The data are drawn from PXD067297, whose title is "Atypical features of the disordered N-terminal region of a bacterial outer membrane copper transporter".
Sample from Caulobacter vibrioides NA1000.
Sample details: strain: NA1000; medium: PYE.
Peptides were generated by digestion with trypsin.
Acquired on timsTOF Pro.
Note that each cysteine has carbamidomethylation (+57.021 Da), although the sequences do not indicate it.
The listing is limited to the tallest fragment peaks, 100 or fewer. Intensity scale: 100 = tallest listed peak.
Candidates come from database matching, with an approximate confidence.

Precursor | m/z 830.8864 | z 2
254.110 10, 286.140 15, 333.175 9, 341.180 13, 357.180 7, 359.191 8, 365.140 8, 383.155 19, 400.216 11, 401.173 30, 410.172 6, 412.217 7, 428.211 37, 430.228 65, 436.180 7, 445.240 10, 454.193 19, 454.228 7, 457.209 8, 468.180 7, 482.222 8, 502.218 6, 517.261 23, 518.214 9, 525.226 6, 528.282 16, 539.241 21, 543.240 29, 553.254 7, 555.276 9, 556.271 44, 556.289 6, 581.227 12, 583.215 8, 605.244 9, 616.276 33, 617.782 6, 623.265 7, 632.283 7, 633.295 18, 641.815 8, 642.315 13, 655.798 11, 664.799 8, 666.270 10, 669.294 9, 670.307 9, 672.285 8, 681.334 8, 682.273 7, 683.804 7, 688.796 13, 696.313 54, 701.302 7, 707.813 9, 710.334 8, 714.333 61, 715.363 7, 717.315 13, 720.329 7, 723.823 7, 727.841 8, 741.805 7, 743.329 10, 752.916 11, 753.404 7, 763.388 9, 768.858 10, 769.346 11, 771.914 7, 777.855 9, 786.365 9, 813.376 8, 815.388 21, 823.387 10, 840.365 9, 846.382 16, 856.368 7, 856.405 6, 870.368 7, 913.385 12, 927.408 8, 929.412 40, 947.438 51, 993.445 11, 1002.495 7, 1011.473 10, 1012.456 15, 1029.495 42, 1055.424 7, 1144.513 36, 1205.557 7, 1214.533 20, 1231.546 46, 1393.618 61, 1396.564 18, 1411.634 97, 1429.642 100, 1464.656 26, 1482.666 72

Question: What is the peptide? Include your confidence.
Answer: VDVNQGTTDVDSPTAAA [99%]

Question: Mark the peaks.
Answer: b14 (1429.642), b14-H2O (1411.634), b15-H2O (1482.666), y5 (430.228), b7 (714.333), y10 (947.438), b12 (1231.546), b5 (556.271), b10 (1029.495), y10-H2O (929.412), b4 (428.211), b11 (1144.513), y6 (517.261), b5-NH3 (539.241), b8 (815.388), b12-NH3 (1214.533), y9 (846.382), b10-NH3 (1012.456), SPT internal (286.140), PTAA internal (341.180), b9-NH3 (913.385), a4 (400.216), b10-H2O (1011.473), y4 (333.175), y7 (632.283), y5-H2O (412.217)